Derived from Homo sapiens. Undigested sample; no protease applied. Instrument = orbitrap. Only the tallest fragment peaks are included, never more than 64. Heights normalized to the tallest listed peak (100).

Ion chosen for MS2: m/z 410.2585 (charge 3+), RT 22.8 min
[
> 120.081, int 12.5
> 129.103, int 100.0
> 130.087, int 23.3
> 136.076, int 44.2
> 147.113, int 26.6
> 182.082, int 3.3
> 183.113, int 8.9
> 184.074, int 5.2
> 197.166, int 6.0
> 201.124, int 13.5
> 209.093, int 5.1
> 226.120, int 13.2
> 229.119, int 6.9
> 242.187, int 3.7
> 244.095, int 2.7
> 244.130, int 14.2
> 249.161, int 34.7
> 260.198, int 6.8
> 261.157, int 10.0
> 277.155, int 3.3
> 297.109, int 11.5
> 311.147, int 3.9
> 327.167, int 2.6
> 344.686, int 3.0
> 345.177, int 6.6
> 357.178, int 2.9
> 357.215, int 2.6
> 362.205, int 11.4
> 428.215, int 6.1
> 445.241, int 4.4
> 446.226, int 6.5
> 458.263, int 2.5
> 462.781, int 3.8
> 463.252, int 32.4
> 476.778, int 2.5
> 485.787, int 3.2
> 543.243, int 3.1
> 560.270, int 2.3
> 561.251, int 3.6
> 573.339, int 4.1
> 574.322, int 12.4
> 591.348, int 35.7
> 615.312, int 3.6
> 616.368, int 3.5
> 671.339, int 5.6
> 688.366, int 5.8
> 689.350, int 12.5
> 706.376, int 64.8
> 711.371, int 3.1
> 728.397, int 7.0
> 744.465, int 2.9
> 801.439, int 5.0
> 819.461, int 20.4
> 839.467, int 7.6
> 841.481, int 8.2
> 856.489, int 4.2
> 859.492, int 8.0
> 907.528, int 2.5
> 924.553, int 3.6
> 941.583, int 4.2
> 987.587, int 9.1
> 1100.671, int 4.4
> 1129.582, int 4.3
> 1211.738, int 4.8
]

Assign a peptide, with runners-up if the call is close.
KIKDKNEILK (firm, 99%)

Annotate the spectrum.
129.103,y1-H2O
130.087,y1-NH3
147.113,y1
242.187,b2
260.198,y2
476.778,b8-NH3²⁺
485.787,y8-NH3²⁺
616.368,y5
744.465,y6
839.467,b7-NH3
841.481,y7-H2O
856.489,b7
859.492,y7
987.587,y8
1100.671,y9

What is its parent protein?
Uveal autoantigen with coiled-coil domains and ankyrin repeats (UACA, Q9BZF9), residues 899 to 908.

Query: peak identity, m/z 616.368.
m/z 616.368 is y5: the last 5 residues (NEILK), charge 1+.

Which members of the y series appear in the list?
y1, y2, y5, y6, y7, y8 and y9.